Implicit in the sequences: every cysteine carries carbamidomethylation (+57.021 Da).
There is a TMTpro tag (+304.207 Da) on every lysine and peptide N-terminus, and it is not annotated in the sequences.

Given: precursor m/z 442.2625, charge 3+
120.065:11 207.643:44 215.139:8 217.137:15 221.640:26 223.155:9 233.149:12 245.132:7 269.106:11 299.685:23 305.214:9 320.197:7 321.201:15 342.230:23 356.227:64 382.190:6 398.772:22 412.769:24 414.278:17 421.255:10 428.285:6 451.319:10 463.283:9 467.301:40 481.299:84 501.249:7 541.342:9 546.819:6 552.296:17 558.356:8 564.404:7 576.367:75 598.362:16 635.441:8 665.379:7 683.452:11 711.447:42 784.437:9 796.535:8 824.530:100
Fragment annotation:
m/z 120.07: y1
m/z 233.15: y2
m/z 501.25: y4
m/z 784.44: y7
m/z 221.64: b1++
m/z 541.34: b2
m/z 598.36: b3
m/z 299.69: b3++
m/z 711.45: b4
m/z 356.23: b4++
m/z 824.53: b5
m/z 412.77: b5++
m/z 481.30: b6++
m/z 546.82: b7++
m/z 215.14: y2-H2O
m/z 414.28: a1
m/z 683.45: a4
m/z 796.54: a5
m/z 217.14: ML-CO internal
m/z 245.13: ML internal
m/z 269.11: HM internal
m/z 382.19: IHM internal
m/z 421.26: GLIH internal
m/z 305.21: intact tag
Candidate peptides:
1) HVGLIHMLT [99%]
Mods: only the fixed ones
Error: -0.1 ppm
Organism: Mus musculus
Measured neutral mass: 1323.766 Da
Peptide ends: one end was not made by the enzyme
Order not shown by the fragments: none

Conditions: The sample originates from Mus musculus. Sample conditions: extract: streptavidin-enriched biotinylated proteins; fraction: fraction 10. enzyme=trypsin. Method used for fragmentation: HCD.